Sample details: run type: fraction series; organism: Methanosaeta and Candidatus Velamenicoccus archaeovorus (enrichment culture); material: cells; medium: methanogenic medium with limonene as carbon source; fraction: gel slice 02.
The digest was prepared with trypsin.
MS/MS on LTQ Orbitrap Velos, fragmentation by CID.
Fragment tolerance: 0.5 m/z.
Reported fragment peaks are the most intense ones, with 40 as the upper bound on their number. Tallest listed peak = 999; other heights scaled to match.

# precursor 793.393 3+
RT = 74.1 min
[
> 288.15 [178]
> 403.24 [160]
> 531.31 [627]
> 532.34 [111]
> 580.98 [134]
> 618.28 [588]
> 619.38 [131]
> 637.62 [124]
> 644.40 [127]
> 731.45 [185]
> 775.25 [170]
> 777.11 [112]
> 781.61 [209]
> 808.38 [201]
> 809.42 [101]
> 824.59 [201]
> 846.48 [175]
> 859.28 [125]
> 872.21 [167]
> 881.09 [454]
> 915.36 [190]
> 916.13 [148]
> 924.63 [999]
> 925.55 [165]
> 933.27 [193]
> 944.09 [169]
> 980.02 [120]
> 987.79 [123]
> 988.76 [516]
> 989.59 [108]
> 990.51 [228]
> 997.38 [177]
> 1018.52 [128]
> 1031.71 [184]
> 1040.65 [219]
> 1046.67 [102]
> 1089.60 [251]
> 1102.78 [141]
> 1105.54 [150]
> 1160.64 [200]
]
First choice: ANLSGAFM[Oxidation]PLAALDGSDLSGADLR (0.99)
Modified residues: oxidation on M8; Elemental formula: C101H164N28O36S; Monoisotopic mass: 2377.1584 Da; Intensity explained: 81%; Bonds covered: 16 of 23; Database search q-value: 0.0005; Order taken from the database: A1-L3, G5-A6, F7-M8, P9-L10, G15-S16, G20-A21
Peaks accounted for:
b19++	924.63
y5+	531.31
y6+	618.28
b21++	988.76
b18++	881.09
b11+	1089.60
y10+	990.51
y21++	1040.65
b17++	824.59
b8+	808.38
b12+	1160.64
y18++	933.27
y7+	731.45
y21-H2O++	1031.71
y2+	288.15
y20++	997.38
y8+	846.48
b20-H2O++	944.09
y3+	403.24
y11+	1105.54
b23++	1102.78
b12++	580.98
y6+ isotope	619.38
b10+	1018.52
b7-NH3+	644.40
b13++	637.62
y16-H2O++	777.11
y5+ isotope	532.34
b8+ isotope	809.42